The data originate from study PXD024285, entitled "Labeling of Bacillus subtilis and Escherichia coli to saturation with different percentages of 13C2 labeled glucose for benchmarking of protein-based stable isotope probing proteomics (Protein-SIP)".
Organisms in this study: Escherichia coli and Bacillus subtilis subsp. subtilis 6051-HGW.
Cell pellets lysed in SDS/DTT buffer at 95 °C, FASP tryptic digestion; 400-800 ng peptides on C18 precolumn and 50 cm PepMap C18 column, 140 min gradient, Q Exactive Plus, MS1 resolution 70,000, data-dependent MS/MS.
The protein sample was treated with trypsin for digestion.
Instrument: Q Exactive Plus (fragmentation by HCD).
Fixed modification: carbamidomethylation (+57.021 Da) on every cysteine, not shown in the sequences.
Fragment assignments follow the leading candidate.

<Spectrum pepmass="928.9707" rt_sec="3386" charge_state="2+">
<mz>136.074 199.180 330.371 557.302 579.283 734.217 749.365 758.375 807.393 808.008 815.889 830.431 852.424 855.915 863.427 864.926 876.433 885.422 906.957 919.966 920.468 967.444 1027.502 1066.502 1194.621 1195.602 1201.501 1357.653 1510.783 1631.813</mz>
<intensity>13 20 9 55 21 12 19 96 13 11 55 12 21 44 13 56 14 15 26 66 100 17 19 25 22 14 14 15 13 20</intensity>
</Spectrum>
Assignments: 557.302 (y5) | 830.431 (y8 +TAT) | 967.444 (y9 +D(na)) | 1066.502 (y10 +V) | 1194.621 (y11 +K) | 1357.653 (y12 +Y) | 758.375 (y14²⁺ +GT) | 815.889 (y15²⁺ +D) | 1027.502 (b9) | 855.915 (b16²⁺) | 749.365 (y14-H2O²⁺) | 863.427 (y16-H2O²⁺) | 199.180 (a2) | 919.966 (prec-H2O²⁺) | 920.468 (prec-NH3²⁺) | 136.074 (Y immonium)
Call: LLDGTYKVDTATPANQK + a sodium ion in place of a proton (+21.982 Da) (site open)
Conf.: 90%
Taxon: Bacillus subtilis